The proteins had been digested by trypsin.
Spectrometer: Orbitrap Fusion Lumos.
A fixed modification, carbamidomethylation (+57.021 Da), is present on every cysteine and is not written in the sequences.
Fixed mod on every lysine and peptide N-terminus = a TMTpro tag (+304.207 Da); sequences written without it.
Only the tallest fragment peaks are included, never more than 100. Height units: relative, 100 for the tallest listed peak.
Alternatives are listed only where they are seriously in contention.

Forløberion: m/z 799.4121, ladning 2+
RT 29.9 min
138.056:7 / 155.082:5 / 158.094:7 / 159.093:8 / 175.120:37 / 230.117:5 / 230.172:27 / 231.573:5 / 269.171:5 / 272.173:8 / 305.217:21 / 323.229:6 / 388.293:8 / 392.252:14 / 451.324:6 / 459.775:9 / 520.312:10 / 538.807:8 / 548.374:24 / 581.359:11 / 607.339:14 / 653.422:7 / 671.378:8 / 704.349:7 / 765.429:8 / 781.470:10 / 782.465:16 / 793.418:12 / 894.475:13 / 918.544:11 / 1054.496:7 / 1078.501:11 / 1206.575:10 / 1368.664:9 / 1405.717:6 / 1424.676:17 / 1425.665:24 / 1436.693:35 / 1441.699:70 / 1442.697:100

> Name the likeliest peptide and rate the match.
SGASWTCQQLR - 99%

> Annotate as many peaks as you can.
y1-NH3 = 158.09; immonium W = 159.09; y1 = 175.12; cleaved tag = 305.22; b1 = 392.25; b3 = 520.31; b4 = 607.34; y5 = 704.35; a5 = 765.43; b5 = 793.42; b6 = 894.48; b7 = 1054.50; y8 = 1078.50; y10 = 1206.58

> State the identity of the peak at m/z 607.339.
The peak at m/z 607.339 is assigned to b4, which represents the first 4 residues (SGAS), charge 1+.